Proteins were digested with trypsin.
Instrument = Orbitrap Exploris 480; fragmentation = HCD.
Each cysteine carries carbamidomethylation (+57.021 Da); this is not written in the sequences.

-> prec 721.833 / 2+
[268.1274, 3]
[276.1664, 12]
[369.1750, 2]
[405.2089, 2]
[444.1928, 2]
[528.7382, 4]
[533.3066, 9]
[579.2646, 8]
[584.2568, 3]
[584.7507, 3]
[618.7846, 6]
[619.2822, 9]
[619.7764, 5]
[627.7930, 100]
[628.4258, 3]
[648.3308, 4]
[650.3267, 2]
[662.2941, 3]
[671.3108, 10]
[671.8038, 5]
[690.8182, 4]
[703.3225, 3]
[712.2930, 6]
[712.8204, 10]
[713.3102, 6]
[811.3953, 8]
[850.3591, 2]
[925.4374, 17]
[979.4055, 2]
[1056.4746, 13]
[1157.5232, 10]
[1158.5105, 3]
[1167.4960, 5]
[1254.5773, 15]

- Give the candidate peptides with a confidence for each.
  #1 TSPTMNYDKETR - near certain

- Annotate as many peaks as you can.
  b3-H2O	268.13
y2	276.17
b4-H2O	369.18
y3	405.21
internal PTMN	444.19
y8²⁺	528.74
y4	533.31
y9²⁺	579.26
b10²⁺	584.26
y10-H2O²⁺	618.78
y10-NH3²⁺	619.28
y10²⁺	627.79
y5	648.33
y11²⁺	671.31
prec-H2O²⁺	712.82
y6	811.40
y7	925.44
y8	1056.47
y9	1157.52
b10	1167.50
y10	1254.58

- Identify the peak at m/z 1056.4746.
  At m/z 1056.4746: y8, corresponding to the last 8 residues (MNYDKETR), charge 1+.